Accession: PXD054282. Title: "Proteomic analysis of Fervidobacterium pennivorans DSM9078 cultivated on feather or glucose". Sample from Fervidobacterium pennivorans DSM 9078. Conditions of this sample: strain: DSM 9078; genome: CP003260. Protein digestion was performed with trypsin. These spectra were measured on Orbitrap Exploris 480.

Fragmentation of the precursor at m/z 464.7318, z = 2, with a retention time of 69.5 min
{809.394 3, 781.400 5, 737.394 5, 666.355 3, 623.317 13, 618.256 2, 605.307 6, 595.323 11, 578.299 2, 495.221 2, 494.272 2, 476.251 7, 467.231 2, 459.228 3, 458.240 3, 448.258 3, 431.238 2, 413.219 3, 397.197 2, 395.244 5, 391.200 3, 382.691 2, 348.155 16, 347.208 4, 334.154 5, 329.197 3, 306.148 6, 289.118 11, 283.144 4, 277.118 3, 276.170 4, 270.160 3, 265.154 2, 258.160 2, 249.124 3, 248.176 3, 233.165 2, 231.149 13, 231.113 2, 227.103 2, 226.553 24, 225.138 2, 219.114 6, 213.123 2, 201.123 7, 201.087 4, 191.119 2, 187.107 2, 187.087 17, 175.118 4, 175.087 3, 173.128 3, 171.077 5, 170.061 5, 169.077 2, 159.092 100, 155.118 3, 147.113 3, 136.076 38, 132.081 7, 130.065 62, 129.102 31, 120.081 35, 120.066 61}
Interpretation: KFAEFWT - 95%
Modifications: none
Theoretical neutral mass: 927.4491 Da
Backbone bonds with an ion: 5 of 6
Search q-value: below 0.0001
Labelled peaks:
* 120.066 = y1
* 120.081 = immonium F
* 159.092 = immonium W
* 191.119 = int FA-CO
* 201.087 = int AE
* 219.114 = int FA
* 248.176 = a2
* 249.124 = int EF-CO
* 258.160 = b2-H2O
* 276.170 = b2
* 277.118 = int EF
* 306.148 = y2
* 329.197 = b3-H2O
* 334.154 = int FW
* 347.208 = b3
* 348.155 = int FAE
* 448.258 = a4
* 458.240 = b4-H2O
* 459.228 = b4-NH3
* 476.251 = b4
* 495.221 = int FAEF
* 595.323 = a5
* 605.307 = b5-H2O
* 623.317 = b5
* 781.400 = a6
* 809.394 = b6